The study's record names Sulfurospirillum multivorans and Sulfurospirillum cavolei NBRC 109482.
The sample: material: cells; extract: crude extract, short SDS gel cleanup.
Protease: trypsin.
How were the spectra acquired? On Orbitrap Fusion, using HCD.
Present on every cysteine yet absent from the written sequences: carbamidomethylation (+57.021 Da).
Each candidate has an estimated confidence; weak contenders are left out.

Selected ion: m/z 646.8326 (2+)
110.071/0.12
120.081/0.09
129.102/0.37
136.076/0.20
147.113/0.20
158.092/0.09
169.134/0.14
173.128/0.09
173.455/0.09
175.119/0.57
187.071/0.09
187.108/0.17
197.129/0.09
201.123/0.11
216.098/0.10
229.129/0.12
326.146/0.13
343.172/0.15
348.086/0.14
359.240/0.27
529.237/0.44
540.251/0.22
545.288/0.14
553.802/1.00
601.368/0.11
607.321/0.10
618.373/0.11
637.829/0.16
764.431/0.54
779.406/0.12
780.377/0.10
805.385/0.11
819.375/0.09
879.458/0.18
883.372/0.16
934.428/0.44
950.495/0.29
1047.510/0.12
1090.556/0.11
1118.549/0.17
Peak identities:
Imm-Y 136.076
y1-NH3 158.092
y1 175.119
b2 187.071
y2-NH3 229.129
b3-NH3 326.146
b3 343.172
y3 359.240
b5 529.237
y9-NH3^2 545.288
y9^2 553.802
y5 601.368
prec-H2O^2 637.829
y6 764.431
b7 805.385
y7 879.458
b8 934.428
y8 950.495
b9 1047.510
a10 1090.556
b10 1118.549
Leading candidate: ADRADYLELAR
Confidence: very high, 99%
Competing matches: n/a
PTMs: none; Chemical formula: C55H89N17O19; Monoisotopic mass: 1291.6521 Da; Precursor error: -1.1 ppm; Share of listed intensity explained: 68%; Backbone bonds with an ion: 9 of 10; Protein match: Membrane protein (SMUL_0707, A0AA86AJT3); Residues: 247-257; Precursor neutral mass: 1291.651 Da; Order taken from the database: A1-D2